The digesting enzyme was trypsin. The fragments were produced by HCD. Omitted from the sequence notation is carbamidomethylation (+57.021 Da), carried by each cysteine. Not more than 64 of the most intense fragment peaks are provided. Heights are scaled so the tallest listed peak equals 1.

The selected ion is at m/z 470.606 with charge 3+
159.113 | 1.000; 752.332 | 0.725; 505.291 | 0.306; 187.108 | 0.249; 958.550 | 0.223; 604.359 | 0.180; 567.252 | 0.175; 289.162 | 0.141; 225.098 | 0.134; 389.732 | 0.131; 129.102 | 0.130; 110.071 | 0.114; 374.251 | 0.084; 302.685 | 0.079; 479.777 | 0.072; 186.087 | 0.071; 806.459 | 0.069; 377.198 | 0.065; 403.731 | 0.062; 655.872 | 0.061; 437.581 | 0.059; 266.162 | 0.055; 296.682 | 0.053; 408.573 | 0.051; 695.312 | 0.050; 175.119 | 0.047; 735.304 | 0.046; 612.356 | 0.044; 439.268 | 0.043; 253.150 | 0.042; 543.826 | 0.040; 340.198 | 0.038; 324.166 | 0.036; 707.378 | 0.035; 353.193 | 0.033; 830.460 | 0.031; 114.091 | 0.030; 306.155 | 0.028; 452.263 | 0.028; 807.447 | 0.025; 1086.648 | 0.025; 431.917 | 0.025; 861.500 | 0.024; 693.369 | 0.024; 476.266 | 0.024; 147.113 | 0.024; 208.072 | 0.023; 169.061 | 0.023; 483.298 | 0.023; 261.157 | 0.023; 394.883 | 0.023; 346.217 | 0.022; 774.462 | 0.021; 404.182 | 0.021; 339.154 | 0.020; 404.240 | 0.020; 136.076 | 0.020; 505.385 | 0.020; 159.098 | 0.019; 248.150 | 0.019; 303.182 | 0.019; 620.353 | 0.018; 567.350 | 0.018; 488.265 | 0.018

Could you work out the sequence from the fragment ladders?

In neutral form, the 3+ precursor at m/z 470.606 has a mass of 1408.796 Da.

y ladder, starting at 19.018 for water plus a proton, read from the C-terminus:
y1 147.113: +128.095 = K
y3 374.251: +227.138 = a gap that fits A + R, or L/I + N, or Q + V (order open)
y4 505.291: +131.040 = M
y5 604.359: +99.068 = V
y7 774.462: +170.103 = a gap that fits A + V, or G + L/I (order open)
y8 861.500: +87.038 = S
y9 958.550: +97.050 = P
y10 1086.648: +128.098 = K
The gap from the last y ion to the whole peptide (MH+) is 323.16, which corresponds to a gap that fits H + W (order open)

b series, read from the N-terminus, starting from a proton (1.007):
b2 187.108: +186.101 = a gap that fits S + V (order open)
b3 324.166: +137.058 = H
b4 452.263: +128.097 = K
b(n) 693.369: +241.106 = a gap, left open
b(n) 806.459: +113.090 = L/I

b 693.369 plus y 774.462 differs from the neutral mass plus two protons by 57.02 = G

Combined: (186.101 Da)HKPSGLVM(227.138 Da)K. These steps give only the mass of each gap. I and L are not distinguished.

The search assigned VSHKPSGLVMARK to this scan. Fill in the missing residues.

186.101: VS, 186.100 by calculation
227.138: AR, 227.138 by calculation
Whole peptide: calculated 1408.797 Da, measured 1408.796.

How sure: 99%
Fragment assignments:
m/z 110.071: immonium H
m/z 129.102: y1-H2O
m/z 147.113: y1
m/z 159.113: a2
m/z 187.108: b2
m/z 225.098: SH internal
m/z 253.150: y4++
m/z 266.162: HK internal
m/z 302.685: y5++
m/z 306.155: b3-H2O
m/z 324.166: b3
m/z 353.193: SHK internal
m/z 374.251: y3
m/z 403.731: b8++
m/z 408.573: y11+++
m/z 437.581: y12+++
m/z 452.263: b4
m/z 479.777: y9++
m/z 488.265: y4-NH3
m/z 505.291: y4
m/z 543.826: y10++
m/z 604.359: y5
m/z 612.356: y11++
m/z 655.872: y12++
m/z 693.369: b7
m/z 774.462: y7
m/z 806.459: b8
m/z 861.500: y8
m/z 958.550: y9
m/z 1086.648: y10